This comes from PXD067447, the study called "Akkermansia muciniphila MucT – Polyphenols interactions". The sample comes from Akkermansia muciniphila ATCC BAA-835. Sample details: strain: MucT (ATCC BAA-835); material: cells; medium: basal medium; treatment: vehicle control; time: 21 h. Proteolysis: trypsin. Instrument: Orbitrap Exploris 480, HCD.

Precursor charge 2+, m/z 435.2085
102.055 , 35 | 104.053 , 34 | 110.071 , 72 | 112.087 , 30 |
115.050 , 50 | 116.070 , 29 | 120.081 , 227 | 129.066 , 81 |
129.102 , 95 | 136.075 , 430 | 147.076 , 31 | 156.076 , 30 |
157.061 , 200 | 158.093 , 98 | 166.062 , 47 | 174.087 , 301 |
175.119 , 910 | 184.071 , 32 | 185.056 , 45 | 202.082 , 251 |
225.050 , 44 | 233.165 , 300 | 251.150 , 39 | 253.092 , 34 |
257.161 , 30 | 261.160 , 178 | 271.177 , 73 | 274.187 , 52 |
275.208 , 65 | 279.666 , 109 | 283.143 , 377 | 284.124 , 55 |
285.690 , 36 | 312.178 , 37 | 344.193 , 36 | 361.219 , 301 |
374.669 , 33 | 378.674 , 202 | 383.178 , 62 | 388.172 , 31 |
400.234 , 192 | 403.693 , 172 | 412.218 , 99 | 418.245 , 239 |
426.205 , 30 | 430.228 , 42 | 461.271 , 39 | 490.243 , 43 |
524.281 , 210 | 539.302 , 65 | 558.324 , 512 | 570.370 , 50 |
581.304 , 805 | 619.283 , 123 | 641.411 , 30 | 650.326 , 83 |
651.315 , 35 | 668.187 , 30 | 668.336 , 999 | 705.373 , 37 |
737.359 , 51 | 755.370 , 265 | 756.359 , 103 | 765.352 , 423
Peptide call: NSSGYSVR
Confidence: 0.99
Formula: C35H56N12O14
Precursor mass error: -1.7 ppm
Explained intensity: 51%
Backbone bonds with an ion: 7 of 7
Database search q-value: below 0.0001
Measured neutral mass: 868.402 Da
Residues the ladder does not order: none
Interpreted peaks:
112.087,Imm-R-NH3
136.075,Imm-Y
158.093,y1-NH3
174.087,a2
175.119,y1
184.071,b2-H2O
185.056,b2-NH3
202.082,b2
257.161,y2-NH3
274.187,y2
344.193,y3-NH3
361.219,y3
426.205,precursor-H2O++
524.281,y4
581.304,y5
650.326,y6-H2O
651.315,y6-NH3
668.336,y6
737.359,y7-H2O
755.370,y7